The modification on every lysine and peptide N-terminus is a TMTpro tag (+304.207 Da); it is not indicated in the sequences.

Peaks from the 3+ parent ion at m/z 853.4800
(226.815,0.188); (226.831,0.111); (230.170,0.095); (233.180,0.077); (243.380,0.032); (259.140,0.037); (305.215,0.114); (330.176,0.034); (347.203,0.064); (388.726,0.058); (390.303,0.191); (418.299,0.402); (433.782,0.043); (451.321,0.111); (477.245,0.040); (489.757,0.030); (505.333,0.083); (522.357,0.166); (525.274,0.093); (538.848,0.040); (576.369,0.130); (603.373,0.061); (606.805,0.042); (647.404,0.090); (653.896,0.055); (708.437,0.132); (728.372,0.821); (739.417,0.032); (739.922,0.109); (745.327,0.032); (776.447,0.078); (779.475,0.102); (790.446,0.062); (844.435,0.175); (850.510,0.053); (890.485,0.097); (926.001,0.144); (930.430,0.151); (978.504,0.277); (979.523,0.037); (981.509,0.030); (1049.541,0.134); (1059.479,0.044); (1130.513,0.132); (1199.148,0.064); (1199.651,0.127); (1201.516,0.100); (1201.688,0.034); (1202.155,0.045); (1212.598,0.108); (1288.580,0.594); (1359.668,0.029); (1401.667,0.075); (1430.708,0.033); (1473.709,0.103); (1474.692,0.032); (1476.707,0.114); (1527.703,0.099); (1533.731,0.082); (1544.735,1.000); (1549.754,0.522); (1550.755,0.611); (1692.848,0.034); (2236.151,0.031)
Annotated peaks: 451.321: y1; 522.357: y2; 708.437: y3; 779.475: y4; 850.510: y5; 433.782: b2^2; 538.848: b4^2; 603.373: b5^2; 653.896: b6^2; 739.922: b8^2; 790.446: b9^2; 890.485: b11^2; 926.001: b12^2; 505.333: y2-NH3; 305.215: tag ion
Best candidate: EKPLETGDTEAAWAK
ID confidence: good
Mods: only the fixed ones | Molecular formula: C96[13C]21H187N21[15N]6O35 | Mass error: -1.1 ppm | Explained intensity: 15% | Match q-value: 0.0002 | Order not shown by the fragments: E1-K2, P3-L4, G7-D8
Probable co-eluting peptide: ISAAESDAYFATR (2+, m/z 853.44): 347.203: y3; 576.369: b3; 647.404: b4; 728.372: y6; 776.447: b5; 930.430: y8; 978.504: b7; 1049.541: b8; 1059.479: y9; 1130.513: y10; 1288.580: y12; 1359.668: b10; 1430.708: b11

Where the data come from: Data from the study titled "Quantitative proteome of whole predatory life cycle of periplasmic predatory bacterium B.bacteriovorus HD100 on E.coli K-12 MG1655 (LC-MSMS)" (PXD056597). This sample is of Bdellovibrio bacteriovorus HD100 origin. Recorded for this sample: strain: HD100 and K-12 MG1655; material: cell pellet; genotype: wild type; medium: Ca/HEPES buffer. Digestion of the proteins employed trypsin. Run on Orbitrap Fusion Lumos.